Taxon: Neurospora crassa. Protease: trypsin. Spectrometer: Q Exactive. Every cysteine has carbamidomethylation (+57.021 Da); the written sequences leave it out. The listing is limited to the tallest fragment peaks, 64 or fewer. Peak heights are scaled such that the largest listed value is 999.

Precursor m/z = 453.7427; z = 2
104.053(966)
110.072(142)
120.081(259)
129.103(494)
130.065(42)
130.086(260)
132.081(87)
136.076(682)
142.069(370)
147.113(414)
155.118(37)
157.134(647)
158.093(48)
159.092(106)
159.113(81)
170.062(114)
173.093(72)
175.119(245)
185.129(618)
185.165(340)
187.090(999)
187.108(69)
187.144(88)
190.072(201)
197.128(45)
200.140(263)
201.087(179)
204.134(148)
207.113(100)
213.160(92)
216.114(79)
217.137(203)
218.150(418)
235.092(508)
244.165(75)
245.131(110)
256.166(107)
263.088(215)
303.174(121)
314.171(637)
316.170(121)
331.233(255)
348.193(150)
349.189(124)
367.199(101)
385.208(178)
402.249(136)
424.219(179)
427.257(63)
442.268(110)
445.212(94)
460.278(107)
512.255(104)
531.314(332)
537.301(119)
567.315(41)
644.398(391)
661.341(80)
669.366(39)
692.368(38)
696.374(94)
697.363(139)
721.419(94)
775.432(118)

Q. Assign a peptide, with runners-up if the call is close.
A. {"MMIAELAK": 0.99}

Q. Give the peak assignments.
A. 147.113 y1 +K; 218.150 y2 +A; 331.233 y3 +L; 460.278 y4 +E; 531.314 y5 +A; 644.398 y6 +I; 775.432 y7 +M; 263.088 b2 +MM; 129.103 y1-H2O; 130.086 y1-NH3; 200.140 y2-H2O; 442.268 y4-H2O; 235.092 a2; 314.171 int(IAE); 316.170 int(MIA); 385.208 int(AELA); 427.257 int(IAEL); 445.212 int(MIAE); 104.053 Imm-M

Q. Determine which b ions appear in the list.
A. b2.

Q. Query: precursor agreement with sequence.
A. Calculation gives m/z 453.7430, hence an error of -0.7 ppm.